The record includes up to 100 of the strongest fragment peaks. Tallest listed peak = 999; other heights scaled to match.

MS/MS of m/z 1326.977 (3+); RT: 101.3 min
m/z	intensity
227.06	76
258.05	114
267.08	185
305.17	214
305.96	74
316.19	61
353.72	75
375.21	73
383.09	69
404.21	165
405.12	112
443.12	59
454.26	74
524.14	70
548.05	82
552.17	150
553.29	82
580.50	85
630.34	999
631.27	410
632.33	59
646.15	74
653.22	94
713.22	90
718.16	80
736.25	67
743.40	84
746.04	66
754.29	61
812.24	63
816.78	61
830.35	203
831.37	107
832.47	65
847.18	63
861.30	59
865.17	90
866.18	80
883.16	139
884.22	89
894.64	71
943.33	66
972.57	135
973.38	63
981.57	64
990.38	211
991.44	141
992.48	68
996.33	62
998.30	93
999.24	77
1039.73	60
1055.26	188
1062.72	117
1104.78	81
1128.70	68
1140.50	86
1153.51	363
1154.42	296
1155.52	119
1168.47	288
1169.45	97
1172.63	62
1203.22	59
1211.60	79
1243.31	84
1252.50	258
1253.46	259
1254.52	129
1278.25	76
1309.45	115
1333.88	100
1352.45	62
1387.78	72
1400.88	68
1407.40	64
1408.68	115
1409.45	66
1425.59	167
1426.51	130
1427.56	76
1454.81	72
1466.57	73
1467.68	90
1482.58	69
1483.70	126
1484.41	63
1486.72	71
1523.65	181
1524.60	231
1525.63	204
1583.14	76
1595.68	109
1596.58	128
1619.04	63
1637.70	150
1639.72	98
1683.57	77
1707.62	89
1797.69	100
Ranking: {"HEWVTTEN[+0.9840]GIGTVGISNFAQEALGDVVYC[+57.0215]SLPEVGTK": "fairly confident, 95%"}
Formula: C175H268N44O60S | Calculated monoisotopic mass: 3977.8993 Da | Explained intensity: 50% | Bonds covered: 22 of 36 | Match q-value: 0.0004 | Protein: Glycine cleavage system H protein, mitochondrial (GCSH, P23434) | Protein positions: 57-93 | Taxon: Homo sapiens | Measured neutral mass: 3977.909 Da
Explained peaks: {"y6": 630.34, "y6 13C": 631.27, "y10": 1153.51, "y10 13C": 1154.42, "b10": 1168.47, "y11": 1252.50, "y3": 305.17, "y9": 990.38, "y8": 830.35, "b9": 1055.26, "b2": 267.08, "y14": 1523.65, "b13": 1425.59, "y4": 404.21, "b4": 552.17, "y9 13C": 991.44, "b18^2+": 972.57, "b13 13C": 1426.51, "b15 13C": 1596.58, "b12-NH3": 1309.45, "b15": 1595.68, "y8 13C": 831.37, "b10 13C": 1169.45, "b5": 653.22, "b8": 998.30, "b13^2+": 713.22, "y7": 743.40, "b3^2+": 227.06, "y13": 1466.57, "b14": 1482.58, "b6-H2O": 736.25, "b6": 754.29}

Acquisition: The specimen is from Homo sapiens. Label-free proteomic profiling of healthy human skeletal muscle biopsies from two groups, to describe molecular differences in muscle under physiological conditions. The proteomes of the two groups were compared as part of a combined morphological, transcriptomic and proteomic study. Sample conditions: material: skeletal muscle biopsy; clinical group: healthy (no neuromuscular disorder); extract: whole tissue protein lysate, tryptic digest. Peptides were produced with trypsin as the protease. Mass spectrometer Orbitrap Fusion Lumos, fragmentation HCD. Fragment tolerance: 0.5 m/z.